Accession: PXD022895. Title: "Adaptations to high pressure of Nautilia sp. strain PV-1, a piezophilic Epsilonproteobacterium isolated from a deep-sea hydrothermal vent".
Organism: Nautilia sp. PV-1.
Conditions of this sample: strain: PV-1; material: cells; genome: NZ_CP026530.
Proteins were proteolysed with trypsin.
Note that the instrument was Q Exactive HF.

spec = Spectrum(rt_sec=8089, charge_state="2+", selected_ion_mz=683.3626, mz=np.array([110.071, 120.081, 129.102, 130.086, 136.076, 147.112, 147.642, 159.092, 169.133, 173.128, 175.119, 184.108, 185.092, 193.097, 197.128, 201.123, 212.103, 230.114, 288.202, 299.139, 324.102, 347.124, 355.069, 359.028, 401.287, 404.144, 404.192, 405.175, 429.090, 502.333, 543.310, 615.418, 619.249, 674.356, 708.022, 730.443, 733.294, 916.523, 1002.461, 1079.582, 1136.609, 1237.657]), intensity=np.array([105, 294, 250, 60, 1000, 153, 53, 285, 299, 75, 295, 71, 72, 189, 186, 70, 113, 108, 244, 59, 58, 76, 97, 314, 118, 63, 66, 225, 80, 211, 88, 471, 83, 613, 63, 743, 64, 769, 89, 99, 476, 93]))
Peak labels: 175.119 -> y1, 288.202 -> y2, 401.287 -> y3, 502.333 -> y4, 615.418 -> y5, 730.443 -> y6, 916.523 -> y7, 1079.582 -> y8, 1136.609 -> y9, 1237.657 -> y10, 230.114 -> b2, 212.103 -> b2-H2O, 619.249 -> b5-NH3, 733.294 -> b6-H2O, 674.356 -> precursor-H2O^2+, 136.076 -> Imm-Y, 159.092 -> Imm-W
Sequences that fit: {"QTGYWDLTLIR": 0.99}
Chemical formula: C63H96N16O18
Monoisotopic mass: 1364.7089 Da
Precursor error: +1.3 ppm
Cleavages seen: 10 of 10
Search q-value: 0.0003
Protein: NADH-quinone oxidoreductase chain m (NAMH_1415, B9L619)
Protein positions: 180-190
Observed mass: 1364.711 Da
Residues the ladder does not order: none